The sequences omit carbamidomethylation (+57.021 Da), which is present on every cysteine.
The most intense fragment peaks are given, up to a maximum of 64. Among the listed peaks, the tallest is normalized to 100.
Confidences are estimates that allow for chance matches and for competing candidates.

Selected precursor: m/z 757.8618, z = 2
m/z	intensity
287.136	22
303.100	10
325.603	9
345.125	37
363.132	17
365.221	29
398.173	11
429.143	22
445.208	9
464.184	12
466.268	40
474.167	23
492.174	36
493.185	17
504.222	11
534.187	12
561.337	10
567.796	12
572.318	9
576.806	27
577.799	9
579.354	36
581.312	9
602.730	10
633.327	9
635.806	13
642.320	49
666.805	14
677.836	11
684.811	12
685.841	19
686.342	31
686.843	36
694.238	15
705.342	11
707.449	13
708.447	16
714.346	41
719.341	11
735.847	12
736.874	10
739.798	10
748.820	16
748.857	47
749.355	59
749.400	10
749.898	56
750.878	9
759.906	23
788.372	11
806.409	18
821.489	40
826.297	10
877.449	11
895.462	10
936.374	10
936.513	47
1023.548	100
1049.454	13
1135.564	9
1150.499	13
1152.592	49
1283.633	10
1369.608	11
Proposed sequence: SGSMESNDKLTFAK
Conf.: 80%
Alternatives: SGSMESDNKLTFAK (15%)
The order of two neighbouring residues is in doubt.
Labelled peaks for the leading candidate: 345.13: b4-H2O; 363.13: b4; 365.22: y3; 445.21: internal SNDK; 464.18: a5; 466.27: y4; 474.17: b5-H2O; 492.17: b5; 561.34: y5-H2O; 567.80: y10-H2O^2; 576.81: y10^2; 579.35: y5; 642.32: y11^2; 684.81: b13^2; 685.84: y12^2; 686.34: y12^2+i; 686.84: y12^2+2i; 705.34: y13-H2O^2; 707.45: y6; 714.35: y13^2; 748.86: prec-H2O^2; 749.36: prec-NH3^2; 936.37: b9; 936.51: y8; 1023.55: y9; 1049.45: b10; 1135.56: y10-NH3; 1150.50: b11; 1152.59: y10; 1283.63: y11

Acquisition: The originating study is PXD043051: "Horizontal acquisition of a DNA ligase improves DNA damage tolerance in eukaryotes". Organism of origin: Adineta vaga. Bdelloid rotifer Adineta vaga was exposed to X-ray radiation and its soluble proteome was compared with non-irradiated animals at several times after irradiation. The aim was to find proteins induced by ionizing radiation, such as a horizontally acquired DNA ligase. Experimental condition: material: whole animal soluble protein extract. Digested with trypsin. Measurements were performed with timsTOF Pro as the instrument.